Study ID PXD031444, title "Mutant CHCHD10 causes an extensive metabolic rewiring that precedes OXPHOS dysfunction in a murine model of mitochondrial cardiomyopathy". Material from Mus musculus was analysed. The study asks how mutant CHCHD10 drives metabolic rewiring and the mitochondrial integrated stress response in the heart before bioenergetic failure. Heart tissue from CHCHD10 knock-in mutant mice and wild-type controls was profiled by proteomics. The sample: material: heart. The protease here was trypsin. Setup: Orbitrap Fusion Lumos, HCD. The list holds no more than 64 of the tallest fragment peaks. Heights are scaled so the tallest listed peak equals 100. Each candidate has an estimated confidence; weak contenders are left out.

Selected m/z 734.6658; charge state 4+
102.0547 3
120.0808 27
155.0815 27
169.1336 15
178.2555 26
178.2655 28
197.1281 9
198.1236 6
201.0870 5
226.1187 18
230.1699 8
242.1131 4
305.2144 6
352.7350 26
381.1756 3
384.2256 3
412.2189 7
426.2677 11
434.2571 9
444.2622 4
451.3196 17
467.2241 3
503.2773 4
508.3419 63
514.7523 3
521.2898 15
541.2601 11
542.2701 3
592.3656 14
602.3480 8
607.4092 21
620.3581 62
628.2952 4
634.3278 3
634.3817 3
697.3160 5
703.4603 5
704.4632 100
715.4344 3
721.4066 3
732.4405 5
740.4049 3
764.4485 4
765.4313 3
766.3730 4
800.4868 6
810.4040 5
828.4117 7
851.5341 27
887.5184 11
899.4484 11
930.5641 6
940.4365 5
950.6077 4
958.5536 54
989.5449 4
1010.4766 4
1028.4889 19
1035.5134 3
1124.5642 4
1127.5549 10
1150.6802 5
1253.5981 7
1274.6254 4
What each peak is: immonium E 102.0547 | immonium F 120.0808 | PG internal 155.0815 | PV-28 internal 169.1336 | PV internal 197.1281 | AE internal 201.0870 | PGA internal 226.1187 | PGS internal 242.1131 | cleaved tag 305.2144 | y4(2+) 352.7350 | PGSGL internal 412.2189 | y5(2+) 426.2677 | b1 434.2571 | y1 451.3196 | PGAPGS internal 467.2241 | b2-18 503.2773 | y2 508.3419 | b2 521.2898 | PGSGLE internal 541.2601 | a3 592.3656 | b3-18 602.3480 | y3 607.4092 | b3 620.3581 | y4 704.4632 | b4-18 715.4344 | y5 851.5341 | b6 887.5184 | a7 930.5641 | y6 950.6077 | b7 958.5536 | y17(2+) 989.5449 | y8 1150.6802
Rank 1: [TMTpro]-ESVLPGAPGSGLESSLAEVFPVGK[TMTpro]
Probability: 0.99
Close rivals: none found
Modifications: a TMTpro tag on the N-terminus and a TMTpro tag on K24; Formula: C120[13C]14H217N27[15N]4O41; Matched intensity: 74%; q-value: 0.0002; Protein match: Fructose-2,6-bisphosphatase TIGAR (Tigar, Q8BZA9); Position in protein: 151-174; Protein's organism: Mus musculus; Precursor neutral mass: 2934.634 Da